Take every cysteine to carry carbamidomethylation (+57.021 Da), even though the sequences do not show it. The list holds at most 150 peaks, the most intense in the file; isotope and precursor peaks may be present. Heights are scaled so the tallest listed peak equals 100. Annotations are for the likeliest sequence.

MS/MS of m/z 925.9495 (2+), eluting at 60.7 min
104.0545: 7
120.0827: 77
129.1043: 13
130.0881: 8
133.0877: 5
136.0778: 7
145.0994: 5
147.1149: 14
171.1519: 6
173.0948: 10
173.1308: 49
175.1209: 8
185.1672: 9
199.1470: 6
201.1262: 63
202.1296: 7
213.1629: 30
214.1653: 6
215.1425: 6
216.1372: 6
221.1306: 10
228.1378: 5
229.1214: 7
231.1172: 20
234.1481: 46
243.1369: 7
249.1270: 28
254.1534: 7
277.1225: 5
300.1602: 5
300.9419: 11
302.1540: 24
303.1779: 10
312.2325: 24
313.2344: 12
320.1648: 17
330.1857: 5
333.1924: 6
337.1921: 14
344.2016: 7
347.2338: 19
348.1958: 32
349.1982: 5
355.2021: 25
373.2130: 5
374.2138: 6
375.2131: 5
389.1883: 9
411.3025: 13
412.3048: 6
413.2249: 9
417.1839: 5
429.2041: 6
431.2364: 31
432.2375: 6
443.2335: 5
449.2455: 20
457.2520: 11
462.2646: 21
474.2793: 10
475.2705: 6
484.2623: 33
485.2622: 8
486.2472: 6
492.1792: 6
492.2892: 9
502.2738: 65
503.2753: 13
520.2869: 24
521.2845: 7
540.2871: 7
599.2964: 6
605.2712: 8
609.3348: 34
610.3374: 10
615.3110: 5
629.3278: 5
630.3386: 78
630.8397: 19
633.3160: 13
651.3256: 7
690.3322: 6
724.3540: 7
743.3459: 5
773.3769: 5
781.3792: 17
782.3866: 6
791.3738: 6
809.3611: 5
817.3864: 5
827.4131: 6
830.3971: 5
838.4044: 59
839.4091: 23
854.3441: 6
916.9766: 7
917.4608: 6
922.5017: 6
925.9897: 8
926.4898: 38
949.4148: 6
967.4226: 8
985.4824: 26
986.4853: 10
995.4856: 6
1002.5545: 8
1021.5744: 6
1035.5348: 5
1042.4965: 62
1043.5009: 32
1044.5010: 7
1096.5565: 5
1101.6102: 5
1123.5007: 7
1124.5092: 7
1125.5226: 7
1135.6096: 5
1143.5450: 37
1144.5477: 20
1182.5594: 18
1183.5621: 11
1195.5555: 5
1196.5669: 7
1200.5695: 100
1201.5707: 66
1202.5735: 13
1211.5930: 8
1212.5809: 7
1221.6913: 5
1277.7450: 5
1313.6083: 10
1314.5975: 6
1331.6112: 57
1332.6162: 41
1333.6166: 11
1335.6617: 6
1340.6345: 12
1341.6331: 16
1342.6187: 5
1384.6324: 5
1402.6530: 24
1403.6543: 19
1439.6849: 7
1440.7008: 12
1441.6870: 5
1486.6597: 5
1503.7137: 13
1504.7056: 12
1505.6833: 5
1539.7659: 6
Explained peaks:
147.1149 → y1 +K
234.1481 → y2 +S
347.2338 → y3 +I
462.2646 → y4 +D
609.3348 → y5 +F
724.3540 → y6 +D
781.3792 → y7 +G
838.4044 → y8 +G
985.4824 → y9 +F
1042.4965 → y10 +G
1143.5450 → y11 +T
1200.5695 → y12 +G
1331.6112 → y13 +M
1402.6530 → y14 +A
201.1262 → b2 +SL
348.1958 → b3 +F
449.2455 → b4 +T
520.2869 → b5 +A
651.3256 → b6 +M
129.1043 → y1-H2O
130.0881 → y1-NH3
216.1372 → y2-H2O
1182.5594 → y12-H2O
1313.6083 → y13-H2O
1384.6324 → y14-H2O
743.3459 → y15-H2O^2+
330.1857 → b3-H2O
431.2364 → b4-H2O
502.2738 → b5-H2O
633.3160 → b6-H2O
690.3322 → b7-H2O
995.4856 → b10-H2O
1486.6597 → b15-H2O
173.1308 → a2
492.2892 → a5
145.0994 → internal TA-CO
173.0948 → internal TA
221.1306 → internal FT-CO
229.1214 → internal DI
231.1172 → internal FT-H2O
249.1270 → internal FT
302.1540 → internal FTA-H2O
320.1648 → internal FTA
104.0545 → imm(M)
120.0827 → imm(F)
202.1296 → b2 iso1
349.1982 → b3 iso1
432.2375 → b4-H2O iso1
503.2753 → b5-H2O iso1
610.3374 → y5 iso1
782.3866 → y7 iso1
839.4091 → y8 iso1
986.4853 → y9 iso1
1043.5009 → y10 iso1
1044.5010 → y10 iso2
1144.5477 → y11 iso1
1183.5621 → y12-H2O iso1
1201.5707 → y12 iso1
1202.5735 → y12 iso2
1332.6162 → y13 iso1
1333.6166 → y13 iso2
1403.6543 → y14 iso1
Putative peptide: SLFTAMGTGFGGDFDISK [near certain]
Modifications: none; Chemical formula: C83H123N19O27S; Theoretical neutral mass: 1849.8557 Da; Precursor mass error: +15.5 ppm; Bonds covered: 16 of 17; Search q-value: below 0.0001; Source protein: DNA gyrase subunit B (gyrB, A0AAW8RA03); Position in protein: 480-497; Species: Carnobacterium divergens; Measured neutral mass: 1849.884 Da

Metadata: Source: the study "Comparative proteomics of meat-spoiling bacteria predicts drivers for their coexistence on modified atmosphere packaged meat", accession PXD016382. Recorded for this sample: material: bacterial cells; medium: meat simulation medium; time: exponential growth phase. Enzymatic digestion was performed using trypsin. Recorded with HCD fragmentation (instrument: Q Exactive HF-X).